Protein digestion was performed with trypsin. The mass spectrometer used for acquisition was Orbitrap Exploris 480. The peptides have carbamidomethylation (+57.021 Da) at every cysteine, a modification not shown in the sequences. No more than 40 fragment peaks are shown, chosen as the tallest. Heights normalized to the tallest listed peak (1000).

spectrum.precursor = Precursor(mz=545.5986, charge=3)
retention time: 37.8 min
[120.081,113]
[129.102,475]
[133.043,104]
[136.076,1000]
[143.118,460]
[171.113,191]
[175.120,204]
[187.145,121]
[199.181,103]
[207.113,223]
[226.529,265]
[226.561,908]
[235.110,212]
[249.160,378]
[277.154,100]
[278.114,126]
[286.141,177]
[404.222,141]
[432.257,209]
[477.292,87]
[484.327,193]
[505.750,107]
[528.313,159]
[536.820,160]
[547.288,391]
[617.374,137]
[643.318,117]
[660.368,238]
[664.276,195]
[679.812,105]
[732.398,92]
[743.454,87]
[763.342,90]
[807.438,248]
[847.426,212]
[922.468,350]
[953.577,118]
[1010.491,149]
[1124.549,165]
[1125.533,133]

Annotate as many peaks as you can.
{"y1": 175.120, "y4": 432.257, "y6": 617.374, "y7": 732.398, "y8": 847.426, "y9": 1010.491, "y9^2": 505.750, "y10": 1124.549, "y12^2": 679.812, "b2": 277.154, "a2": 249.160, "imm(Y)": 136.076}

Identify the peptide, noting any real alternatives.
IYAYNYDDGKLSGR
Match probability: 0.99

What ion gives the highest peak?
mz=136.076; ion=imm(Y); description=the immonium ion of tyrosine